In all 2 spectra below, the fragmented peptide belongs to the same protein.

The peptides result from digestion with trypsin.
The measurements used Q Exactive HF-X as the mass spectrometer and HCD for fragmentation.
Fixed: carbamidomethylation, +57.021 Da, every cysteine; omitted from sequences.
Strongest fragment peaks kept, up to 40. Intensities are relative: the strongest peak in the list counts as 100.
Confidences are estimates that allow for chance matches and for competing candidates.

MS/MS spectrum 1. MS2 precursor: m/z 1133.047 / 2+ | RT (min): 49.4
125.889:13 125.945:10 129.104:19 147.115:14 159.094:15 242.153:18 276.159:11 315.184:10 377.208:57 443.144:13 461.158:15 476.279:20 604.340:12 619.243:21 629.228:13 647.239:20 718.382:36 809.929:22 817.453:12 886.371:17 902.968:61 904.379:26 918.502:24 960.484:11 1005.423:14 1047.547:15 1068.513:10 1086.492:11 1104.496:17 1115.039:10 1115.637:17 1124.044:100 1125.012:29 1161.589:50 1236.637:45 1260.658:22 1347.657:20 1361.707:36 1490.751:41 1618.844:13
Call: ESEDWKETVNETVNQVTEK
Assignment confidence: firm
Peak annotations:
125.889 13 none
125.945 10 none
129.104 19 y1-H2O
147.115 14 y1
159.094 15 immonium W
242.153 18 none
276.159 11 y2
315.184 10 int WK
377.208 57 y3
443.144 13 b4-H2O
461.158 15 b4
476.279 20 y4
604.340 12 y5
619.243 21 a5
629.228 13 b5-H2O
647.239 20 b5
718.382 36 y6
809.929 22 y14++
817.453 12 y7
886.371 17 b7-H2O
902.968 61 y15++
904.379 26 b7
918.502 24 y8
960.484 11 y16++
1005.423 14 b8
1047.547 15 y9
1068.513 10 y18++
1086.492 11 b9-H2O
1104.496 17 b9
1115.039 10 none
1115.637 17 none
1124.044 100 prec-H2O++
1125.012 29 none
1161.589 50 y10
1236.637 45 none
1260.658 22 y11
1347.657 20 none
1361.707 36 y12
1490.751 41 y13
1618.844 13 y14

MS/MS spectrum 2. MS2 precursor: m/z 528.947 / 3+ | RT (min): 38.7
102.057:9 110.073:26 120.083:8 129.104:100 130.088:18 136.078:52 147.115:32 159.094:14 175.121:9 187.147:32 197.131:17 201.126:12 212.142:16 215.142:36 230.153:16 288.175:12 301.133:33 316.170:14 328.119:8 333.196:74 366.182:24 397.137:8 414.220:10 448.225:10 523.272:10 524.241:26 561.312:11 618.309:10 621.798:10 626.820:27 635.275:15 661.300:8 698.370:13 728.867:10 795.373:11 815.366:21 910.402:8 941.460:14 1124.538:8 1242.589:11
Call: KTLDSVNEHLDWK
Assignment confidence: firm
Peak annotations:
102.057 9 immonium E
110.073 26 immonium H
120.083 8 none
129.104 100 y1-H2O
130.088 18 y1-NH3
136.078 52 none
147.115 32 y1
159.094 14 immonium W
175.121 9 none
187.147 32 int TL-CO
197.131 17 int TL-H2O
201.126 12 none
212.142 16 b2-H2O
215.142 36 int TL
230.153 16 b2
288.175 12 none
301.133 33 none
316.170 14 y2-NH3
328.119 8 none
333.196 74 y2
366.182 24 int HLD
397.137 8 none
414.220 10 none
448.225 10 y3
523.272 10 prec-NH3+++
524.241 26 none
561.312 11 y4
618.309 10 b11-NH3++
621.798 10 y10++
626.820 27 b11++
635.275 15 none
661.300 8 none
698.370 13 y5
728.867 10 y12++
795.373 11 none
815.366 21 none
910.402 8 none
941.460 14 y7
1124.538 8 none
1242.589 11 y10

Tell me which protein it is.
YvlB/LiaX N-terminal domain-containing protein (RAK27_08825, A0AAW9JT34, Carnobacterium maltaromaticum).

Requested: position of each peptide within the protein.
ESEDWKETVNETVNQVTEK (46-64), KTLDSVNEHLDWK (78-90).

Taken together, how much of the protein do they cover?
The peptides include 32 of the 205 residues of the protein (16%).